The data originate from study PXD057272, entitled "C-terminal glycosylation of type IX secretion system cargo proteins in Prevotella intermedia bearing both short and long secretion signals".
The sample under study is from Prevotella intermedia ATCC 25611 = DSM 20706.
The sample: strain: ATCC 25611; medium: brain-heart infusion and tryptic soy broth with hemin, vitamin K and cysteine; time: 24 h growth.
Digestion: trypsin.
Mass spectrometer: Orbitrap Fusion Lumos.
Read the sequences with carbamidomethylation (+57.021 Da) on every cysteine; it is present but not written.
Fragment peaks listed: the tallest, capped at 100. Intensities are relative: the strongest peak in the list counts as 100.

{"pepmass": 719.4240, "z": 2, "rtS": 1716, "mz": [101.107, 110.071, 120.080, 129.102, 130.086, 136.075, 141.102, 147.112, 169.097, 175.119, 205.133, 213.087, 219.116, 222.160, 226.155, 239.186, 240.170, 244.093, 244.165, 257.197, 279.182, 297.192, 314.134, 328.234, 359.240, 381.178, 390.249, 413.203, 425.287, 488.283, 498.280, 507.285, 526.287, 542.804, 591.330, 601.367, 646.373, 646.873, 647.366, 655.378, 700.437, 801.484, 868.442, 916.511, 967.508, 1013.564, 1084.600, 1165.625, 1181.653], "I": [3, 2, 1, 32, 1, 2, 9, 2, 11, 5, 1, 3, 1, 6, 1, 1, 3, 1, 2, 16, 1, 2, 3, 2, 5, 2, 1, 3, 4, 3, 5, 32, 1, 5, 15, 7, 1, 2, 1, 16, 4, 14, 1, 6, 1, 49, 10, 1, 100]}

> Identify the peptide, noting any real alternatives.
{"KKPAPDTVIEALR": 0.99}

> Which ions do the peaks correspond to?
175.119 (y1), 359.240 (y3), 488.283 (y4), 601.367 (y5), 700.437 (y6), 801.484 (y7), 916.511 (y8), 1013.564 (y9), 507.285 (y9²⁺), 1084.600 (y10), 542.804 (y10²⁺), 1181.653 (y11), 591.330 (y11²⁺), 655.378 (y12²⁺), 257.197 (b2), 425.287 (b4), 498.280 (y9-H2O²⁺), 646.373 (y12-H2O²⁺), 239.186 (b2-H2O), 240.170 (b2-NH3), 101.107 (a1), 141.102 (internal PA-CO), 169.097 (internal PA), 213.087 (internal PD), 226.155 (internal KP), 297.192 (internal KPA), 314.134 (internal PDT), 381.178 (internal PAPD), 413.203 (internal PDTV), 526.287 (internal PDTVI)

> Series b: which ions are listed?
b2 and b4.

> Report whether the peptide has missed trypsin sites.
1 in total, after K1.